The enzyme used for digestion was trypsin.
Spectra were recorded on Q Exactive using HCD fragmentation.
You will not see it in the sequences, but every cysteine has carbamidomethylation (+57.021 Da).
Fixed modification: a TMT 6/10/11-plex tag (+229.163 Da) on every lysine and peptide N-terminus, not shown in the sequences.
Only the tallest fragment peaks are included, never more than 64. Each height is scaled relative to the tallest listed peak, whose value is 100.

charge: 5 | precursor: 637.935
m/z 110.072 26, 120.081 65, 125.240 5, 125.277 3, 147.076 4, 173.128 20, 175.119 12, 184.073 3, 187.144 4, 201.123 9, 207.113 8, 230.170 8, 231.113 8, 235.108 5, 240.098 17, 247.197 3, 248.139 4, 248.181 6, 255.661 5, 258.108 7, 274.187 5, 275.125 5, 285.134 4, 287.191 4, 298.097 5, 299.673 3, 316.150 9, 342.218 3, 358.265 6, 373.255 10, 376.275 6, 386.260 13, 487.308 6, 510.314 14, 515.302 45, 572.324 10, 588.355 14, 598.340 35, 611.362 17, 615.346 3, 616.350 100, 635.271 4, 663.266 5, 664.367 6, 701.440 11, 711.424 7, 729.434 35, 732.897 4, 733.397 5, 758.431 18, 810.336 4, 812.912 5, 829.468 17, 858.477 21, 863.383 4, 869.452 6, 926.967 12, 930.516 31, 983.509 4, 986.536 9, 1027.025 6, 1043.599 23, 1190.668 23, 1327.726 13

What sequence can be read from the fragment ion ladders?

For precursor m/z 637.935 and charge 5+: neutral mass 3184.639 Da.

Here is the y series, read from the C-terminus and starting from water plus a proton (19.018):
y1 175.119: +156.101 = R
y2 274.187: +99.068 = V
y3 373.255: +99.068 = V
y4 510.314: +137.059 = H
y5 611.362: +101.048 = T
y6 758.431: +147.069 = F
y7 829.468: +71.037 = A
y8 930.516: +101.048 = T
y9 1043.599: +113.083 = L/I
y10 1190.668: +147.069 = F
y11 1327.726: +137.058 = H
Between the last y ion and the whole peptide (MH+): 1857.92 = residues not identified by this step

b series | from N-terminus | start H+ (1.007):
b1 287.191: +286.184 = G with the terminal +229.16
b2 386.260: +99.069 = V
b3 515.302: +129.042 = E
b4 616.350: +101.048 = T
b5 729.434: +113.084 = L/I
b6 858.477: +129.043 = E
b7 986.536: +128.059 = Q

Between the cleavages of b 986.536 and y 1327.726, by the precursor mass: 872.39 = residues not identified by this step

What the steps support is GVETLEQ(872.39 Da)HFLTAFTHVVR; they leave the rest open. L is written for L/I.

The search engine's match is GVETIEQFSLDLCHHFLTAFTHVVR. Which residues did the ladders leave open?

FSLDLC[Carbamidomethyl]H weighs 872.385, for the gap of 872.39.
The whole peptide comes to 3184.633 Da, against 3184.639 measured.

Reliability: 99%
Identified fragments: 175.119 is y1; 274.187 is y2; 373.255 is y3; 510.314 is y4; 255.661 is y4 2+; 611.362 is y5; 758.431 is y6; 829.468 is y7; 930.516 is y8; 1043.599 is y9; 1190.668 is y10; 1327.726 is y11; 664.367 is y11 2+; 732.897 is y12 2+; 812.912 is y13 2+; 869.452 is y14 2+; 926.967 is y15 2+; 983.509 is y16 2+; 1027.025 is y17 2+; 287.191 is b1; 386.260 is b2; 515.302 is b3; 616.350 is b4; 729.434 is b5; 858.477 is b6; 986.536 is b7; 598.340 is b4-H2O; 711.424 is b5-H2O; 358.265 is a2; 487.308 is a3; 588.355 is a4; 701.440 is a5; 173.128 is internal-SL-CO; 201.123 is internal-SL; 207.113 is internal-FS-CO; 235.108 is internal-FS; 240.098 is internal-EQ-H2O; 258.108 is internal-EQ; 275.125 is internal-HH; 285.134 is internal-HF; 298.097 is internal-CH; 316.150 is internal-SLD; 110.072 is imm H; 120.081 is imm F; 230.170 is intact tag; 733.397 is y12 2+ iso1